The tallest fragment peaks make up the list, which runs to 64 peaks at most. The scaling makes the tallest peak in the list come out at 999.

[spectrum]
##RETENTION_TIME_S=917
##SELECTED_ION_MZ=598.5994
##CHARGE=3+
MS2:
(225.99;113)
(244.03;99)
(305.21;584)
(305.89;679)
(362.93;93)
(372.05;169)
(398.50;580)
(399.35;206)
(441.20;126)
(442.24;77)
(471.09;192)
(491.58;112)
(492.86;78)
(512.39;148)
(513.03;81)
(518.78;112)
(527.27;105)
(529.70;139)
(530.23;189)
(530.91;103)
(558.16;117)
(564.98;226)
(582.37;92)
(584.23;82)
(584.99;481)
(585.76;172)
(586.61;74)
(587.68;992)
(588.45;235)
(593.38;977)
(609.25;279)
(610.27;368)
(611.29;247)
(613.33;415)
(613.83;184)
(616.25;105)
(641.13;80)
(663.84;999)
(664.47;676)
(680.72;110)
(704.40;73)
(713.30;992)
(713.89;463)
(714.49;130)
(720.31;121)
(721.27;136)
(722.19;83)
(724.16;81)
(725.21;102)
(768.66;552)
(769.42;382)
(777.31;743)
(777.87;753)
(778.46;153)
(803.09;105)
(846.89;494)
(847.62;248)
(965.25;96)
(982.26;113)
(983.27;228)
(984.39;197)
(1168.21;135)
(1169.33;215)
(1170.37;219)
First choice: QLGHEGDFDADPAHER, probability 0.99
Modified residues: none
Mass error: -0.1 ppm
Share of listed intensity explained: 22%
Source protein: Aminopeptidase (Homolog to leucyl aminopeptidase/ aminopeptidase T) (pepB3, Q9HMH0)
Position in protein: 65-80
Measured neutral mass: 1792.776 Da
Termini: one end was not made by the enzyme
Peak annotations:
305.21 → y5++
362.93 → y6++
398.50 → y7++
441.20 → y3
512.39 → y4
529.70 → y9++
584.23 → b11-H2O++
593.38 → b11++
609.25 → y5
720.31 → b7-NH3
724.16 → y6
777.31 → y14++

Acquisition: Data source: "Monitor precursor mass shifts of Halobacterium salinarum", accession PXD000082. Species listed for the study: Halobacterium salinarum and Homo sapiens. Conditions of this sample: strain: NRC-1; material: gas vesicle-depleted cell lysate; medium: complex Halobacterium medium with trace metals (CM+). Proteins were cut into peptides with trypsin. The mass spectrometer used was LTQ Orbitrap, with CID as the fragmentation method. Fragment m/z values are accurate only to about 0.5.